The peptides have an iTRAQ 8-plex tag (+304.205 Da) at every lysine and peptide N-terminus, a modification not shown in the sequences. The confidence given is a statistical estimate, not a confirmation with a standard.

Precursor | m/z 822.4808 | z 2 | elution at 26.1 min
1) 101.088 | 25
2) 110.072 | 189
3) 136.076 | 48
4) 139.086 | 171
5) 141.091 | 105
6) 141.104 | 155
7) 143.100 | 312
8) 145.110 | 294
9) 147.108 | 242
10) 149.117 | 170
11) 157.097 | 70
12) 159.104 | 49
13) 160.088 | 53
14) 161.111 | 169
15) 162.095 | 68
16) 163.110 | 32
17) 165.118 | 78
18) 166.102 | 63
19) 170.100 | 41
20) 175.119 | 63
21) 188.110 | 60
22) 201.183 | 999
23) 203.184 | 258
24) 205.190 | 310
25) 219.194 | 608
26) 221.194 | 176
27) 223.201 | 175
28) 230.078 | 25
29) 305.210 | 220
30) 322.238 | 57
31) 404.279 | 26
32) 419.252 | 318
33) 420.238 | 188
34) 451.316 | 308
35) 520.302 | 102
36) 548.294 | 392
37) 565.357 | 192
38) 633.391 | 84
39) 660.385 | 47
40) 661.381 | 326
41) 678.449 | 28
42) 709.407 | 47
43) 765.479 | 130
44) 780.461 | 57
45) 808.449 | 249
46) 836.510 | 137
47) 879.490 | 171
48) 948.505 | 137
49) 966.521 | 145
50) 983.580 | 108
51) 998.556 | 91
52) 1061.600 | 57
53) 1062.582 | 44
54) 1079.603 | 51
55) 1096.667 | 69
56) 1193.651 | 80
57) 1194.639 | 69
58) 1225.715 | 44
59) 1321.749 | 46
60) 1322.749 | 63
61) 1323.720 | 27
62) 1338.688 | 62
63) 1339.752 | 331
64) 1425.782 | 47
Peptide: NELFASINK [very high]
Modifications: only the fixed ones | Elemental formula: C60[13C]14H122N18[15N]2O21 | Theoretical neutral mass: 1642.9504 Da | Measured neutral mass: 1642.947 Da
Ions assigned: tag ion = 305.210; b1 = 419.252; y1 = 451.316; a2 = 520.302; b2 = 548.294; y2 = 565.357; a3 = 633.391; b3 = 661.381; y3 = 678.449; y4 = 765.479; b4 = 808.449; y5 = 836.510; b5 = 879.490; b6-H2O = 948.505; b6 = 966.521; y6 = 983.580; b7-H2O = 1061.600; b7-NH3 = 1062.582; b7 = 1079.603; y7 = 1096.667; b8 = 1193.651; y8 = 1225.715

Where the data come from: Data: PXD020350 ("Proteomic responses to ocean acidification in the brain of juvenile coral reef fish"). This sample is of Acanthochromis polyacanthus origin. Sample details: material: whole brain; time: juvenile, 5 weeks old; extract: protein, tryptic peptides, SCX fractionated; mixed channels: control and elevated CO2 (short-term, long-term, inter-generational) for sensitive and tolerant parental phenotypes. Cleavage enzyme: trypsin. The mass spectrometer was Q Exactive HF.